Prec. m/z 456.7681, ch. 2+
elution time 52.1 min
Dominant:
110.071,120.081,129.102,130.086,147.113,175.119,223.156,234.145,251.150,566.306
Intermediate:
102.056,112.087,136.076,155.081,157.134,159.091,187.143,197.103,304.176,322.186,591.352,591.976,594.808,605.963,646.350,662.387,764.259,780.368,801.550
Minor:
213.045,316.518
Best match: HLAPFISK - very high, 99%
Chemical formula: C44H69N11O10 | Calculated monoisotopic mass: 911.5229 Da | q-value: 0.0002 | Protein: Integrator complex subunit 1 (Ints1, Q6P4S8)
Fragment assignments: 147.113 [y1], 234.145 [y2], 591.352 [y5], 662.387 [y6], 251.150 [b2], 322.186 [b3], 566.306 [b5], 129.102 [y1-H2O], 130.086 [y1-NH3], 304.176 [b3-H2O], 223.156 [a2], 110.071 [imm. H], 120.081 [imm. F]

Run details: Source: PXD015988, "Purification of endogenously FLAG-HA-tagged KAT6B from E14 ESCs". The analysed material came from Mus musculus. The sample: strain: E14 embryonic stem cells; material: nuclear extract; genotype: endogenous N-terminal FLAG-HA-tagged Kat6b; treatment: FLAG affinity purification, bait KAT6B; extract: anti-FLAG pull-down eluate, in-gel trypsin digest. Protease: trypsin. Fragment spectra were generated by HCD and measured on Orbitrap Fusion Lumos.